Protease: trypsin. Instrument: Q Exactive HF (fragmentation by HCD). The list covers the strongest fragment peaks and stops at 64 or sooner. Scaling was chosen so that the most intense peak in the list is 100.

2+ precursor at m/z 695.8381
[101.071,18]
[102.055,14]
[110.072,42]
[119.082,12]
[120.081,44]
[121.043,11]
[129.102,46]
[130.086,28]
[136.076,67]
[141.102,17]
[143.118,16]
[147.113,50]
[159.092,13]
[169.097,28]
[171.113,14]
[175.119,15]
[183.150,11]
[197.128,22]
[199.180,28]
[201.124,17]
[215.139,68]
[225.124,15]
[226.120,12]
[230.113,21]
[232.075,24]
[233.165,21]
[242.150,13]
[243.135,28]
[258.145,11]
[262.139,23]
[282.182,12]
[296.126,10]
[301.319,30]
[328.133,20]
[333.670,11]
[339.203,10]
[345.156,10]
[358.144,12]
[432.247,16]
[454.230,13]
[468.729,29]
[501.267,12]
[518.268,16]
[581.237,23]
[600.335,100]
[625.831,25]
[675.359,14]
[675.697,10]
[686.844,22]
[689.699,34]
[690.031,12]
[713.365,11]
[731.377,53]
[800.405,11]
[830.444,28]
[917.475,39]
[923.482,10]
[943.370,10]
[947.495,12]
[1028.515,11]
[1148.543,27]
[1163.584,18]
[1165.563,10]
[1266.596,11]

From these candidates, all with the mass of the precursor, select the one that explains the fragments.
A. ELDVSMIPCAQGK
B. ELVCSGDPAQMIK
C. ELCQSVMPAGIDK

C. Matches among the b and y ions: 3 for A, 3 for B and 9 for C.

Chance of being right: 0.99
Marked peaks: 101.07 (imm(Q)); 102.06 (a1); 129.10 (y1-18); 130.09 (y1-17); 147.11 (y1); 215.14 (a2); 225.12 (b2-18); 226.12 (internal PAG); 242.15 (internal AGI); 243.14 (b2); 262.14 (y2); 328.13 (b3-18); 339.20 (internal PAGI); 432.25 (y4); 454.23 (internal PAGID); 600.34 (y6); 713.37 (y7-18); 731.38 (y7); 830.44 (y8); 917.48 (y9); 1028.52 (y10-17); 1148.54 (y11)